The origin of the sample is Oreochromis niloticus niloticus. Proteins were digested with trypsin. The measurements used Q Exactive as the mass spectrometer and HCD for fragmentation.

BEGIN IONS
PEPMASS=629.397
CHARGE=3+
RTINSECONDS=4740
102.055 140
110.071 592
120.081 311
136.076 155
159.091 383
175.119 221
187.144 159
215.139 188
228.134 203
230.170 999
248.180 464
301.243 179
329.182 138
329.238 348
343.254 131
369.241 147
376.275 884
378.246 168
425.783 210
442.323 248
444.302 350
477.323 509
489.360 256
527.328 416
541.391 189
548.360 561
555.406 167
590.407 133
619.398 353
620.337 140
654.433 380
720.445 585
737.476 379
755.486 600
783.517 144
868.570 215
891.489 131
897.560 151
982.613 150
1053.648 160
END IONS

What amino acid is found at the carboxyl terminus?
K, that is, lysine.

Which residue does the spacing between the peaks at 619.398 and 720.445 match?
Observed difference: 101.047. Matching residue: threonine (T). Residue mass: 101.048.

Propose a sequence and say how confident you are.
1) (+229.16)-LTPITLNAITAATK(+229.16): almost certain

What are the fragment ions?
230.170 tag ion
376.275 y1
755.486 b5
720.445 y5
548.360 y3
477.323 y2
654.433 b4
737.476 b5-H2O
619.398 y4
444.302 b2
868.570 b6
228.134 int(LN)
215.139 int(IT)
1053.648 b8
187.144 int(IT-CO)
982.613 b7
329.182 int(TLN)
343.254 b1

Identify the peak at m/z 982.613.
The ion b7 accounts for m/z 982.613: the first 7 residues (LTPITLN), charge 1+.

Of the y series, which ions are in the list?
y1, y2, y3, y4 and y5.

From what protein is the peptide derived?
Electron transfer flavoprotein subunit alpha (ETFA, A0A669CIY5), residues 34 to 47.